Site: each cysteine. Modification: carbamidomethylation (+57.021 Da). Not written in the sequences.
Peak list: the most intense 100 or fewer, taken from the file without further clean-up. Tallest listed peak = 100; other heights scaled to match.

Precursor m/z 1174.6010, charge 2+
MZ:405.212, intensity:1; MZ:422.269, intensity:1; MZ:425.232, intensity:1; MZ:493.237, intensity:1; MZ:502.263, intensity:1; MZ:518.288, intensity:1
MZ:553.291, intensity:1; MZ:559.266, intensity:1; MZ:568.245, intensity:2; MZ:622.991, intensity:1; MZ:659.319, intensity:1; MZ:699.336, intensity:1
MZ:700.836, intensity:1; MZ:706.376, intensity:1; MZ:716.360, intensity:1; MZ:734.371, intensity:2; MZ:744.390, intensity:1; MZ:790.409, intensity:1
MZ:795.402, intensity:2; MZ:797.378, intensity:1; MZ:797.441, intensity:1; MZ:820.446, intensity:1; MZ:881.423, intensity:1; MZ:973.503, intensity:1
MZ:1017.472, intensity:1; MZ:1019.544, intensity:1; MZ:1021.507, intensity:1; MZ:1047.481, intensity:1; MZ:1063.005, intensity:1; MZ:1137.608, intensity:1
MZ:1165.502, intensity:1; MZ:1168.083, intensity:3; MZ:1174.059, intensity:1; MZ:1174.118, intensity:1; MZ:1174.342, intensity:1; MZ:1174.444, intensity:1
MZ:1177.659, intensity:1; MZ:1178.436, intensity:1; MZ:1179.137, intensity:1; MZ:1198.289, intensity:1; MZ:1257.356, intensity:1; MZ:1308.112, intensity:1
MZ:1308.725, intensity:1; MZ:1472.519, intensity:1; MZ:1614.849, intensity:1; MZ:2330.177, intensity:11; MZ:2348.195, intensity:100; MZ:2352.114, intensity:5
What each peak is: 795.40: y6; 1614.85: y13; 405.21: b3; 734.37: b6; 881.42: b7; 716.36: b6-H2O; 706.38: a6; 2348.20: precursor
Potential peptides:
1. QYIESIFPFSNVKPEFFQK (60%)
2. none of these (40%)
Neutral mass: 2347.187 Da

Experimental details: Organism of origin: Flavobacterium johnsoniae. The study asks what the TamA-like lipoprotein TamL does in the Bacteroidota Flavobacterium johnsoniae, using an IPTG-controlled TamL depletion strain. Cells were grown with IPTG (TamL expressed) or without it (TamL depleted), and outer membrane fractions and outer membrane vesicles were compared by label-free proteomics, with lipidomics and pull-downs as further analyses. Experimental condition: medium: CYE medium. The protease here was trypsin. The instrument used was timsTOF Pro.